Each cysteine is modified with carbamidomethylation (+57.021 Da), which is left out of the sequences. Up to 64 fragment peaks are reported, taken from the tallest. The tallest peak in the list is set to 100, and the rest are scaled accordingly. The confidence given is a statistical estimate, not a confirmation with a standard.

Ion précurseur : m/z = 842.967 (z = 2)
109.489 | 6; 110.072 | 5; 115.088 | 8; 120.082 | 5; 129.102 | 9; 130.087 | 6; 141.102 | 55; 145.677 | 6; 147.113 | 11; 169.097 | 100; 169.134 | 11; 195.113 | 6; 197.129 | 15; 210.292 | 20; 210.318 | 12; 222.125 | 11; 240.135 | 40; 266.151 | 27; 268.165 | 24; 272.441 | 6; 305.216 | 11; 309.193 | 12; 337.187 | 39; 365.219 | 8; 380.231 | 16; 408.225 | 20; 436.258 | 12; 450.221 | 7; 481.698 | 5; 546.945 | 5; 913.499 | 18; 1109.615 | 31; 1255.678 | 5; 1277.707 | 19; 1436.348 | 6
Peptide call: APAPAPAPVAPPVVSSEK
Estimated probability: 90%
Chemical formula: C77H125N19O23
Theoretical neutral mass: 1683.9196 Da
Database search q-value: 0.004
Protein match: OmpA family protein (H16_A0788, Q0KDI6)
Species: Cupriavidus necator
Precursor neutral mass: 1683.919 Da
Peptide ends: one end was not made by the enzyme
Stretches of unproven order: A1-P2, P6-A7, P8-V9, A10-V14, S15-E17
Fragment assignments:
147.113,y1
450.221,y4
913.499,y9
1109.615,y11
1277.707,y13
169.097,b2
240.135,b3
337.187,b4
408.225,b5
129.102,y1-18
130.087,y1-17
222.125,b3-18
141.102,a2
309.193,a4
380.231,a5
169.134,internal PV-28
195.113,internal PP
197.129,internal PV
266.151,internal PAP
268.165,internal APV
365.219,internal PAPV
436.258,internal PAPVA

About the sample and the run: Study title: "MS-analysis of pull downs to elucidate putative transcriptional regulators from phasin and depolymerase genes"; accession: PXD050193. Sample source (organism): Cupriavidus necator H16. The sample: strain: Re2058/pCB113 (derived from H16); material: promoter pull-down eluate from crude protein extract; medium: mineral salts medium with canola oil and urea; treatment: promoter DNA pull-down. Proteolysis was carried out with trypsin. What were the spectra measured on? Q Exactive HF. The software merged each recognised isotope cluster into one peak at charge 1.